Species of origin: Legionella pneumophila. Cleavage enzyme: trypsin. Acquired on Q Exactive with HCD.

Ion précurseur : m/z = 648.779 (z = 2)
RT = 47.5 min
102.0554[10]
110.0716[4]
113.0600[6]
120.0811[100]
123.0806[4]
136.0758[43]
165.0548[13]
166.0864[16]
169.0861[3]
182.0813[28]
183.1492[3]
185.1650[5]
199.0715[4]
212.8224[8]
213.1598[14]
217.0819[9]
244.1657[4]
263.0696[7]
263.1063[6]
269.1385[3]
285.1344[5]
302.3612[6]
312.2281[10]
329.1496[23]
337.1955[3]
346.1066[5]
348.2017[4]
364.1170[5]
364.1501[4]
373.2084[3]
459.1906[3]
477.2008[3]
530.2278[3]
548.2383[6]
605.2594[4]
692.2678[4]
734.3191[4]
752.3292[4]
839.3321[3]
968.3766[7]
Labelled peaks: E immonium = 102.0554, F immonium = 120.0811, Y immonium = 136.0758, y1 = 182.0813, b2-CH4SO = 199.0715, int DT = 217.0819, b2 = 263.0696, y2 = 329.1496, b3-H2O = 346.1066, b3 = 364.1170, int FSE = 364.1501, b4-H2O = 459.1906, b4 = 477.2008, b5-H2O = 530.2278, b5 = 548.2383, b6 = 605.2594, b7-H2O = 734.3191, b7 = 752.3292
Rank 1: M[+15.9949]DTLAGFSEFY (0.99)
Theoretical neutral mass: 1295.5380 Da; Backbone bonds with an ion: 8 of 10; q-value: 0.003; Neutral mass: 1295.543 Da; Specificity: one end was not made by the enzyme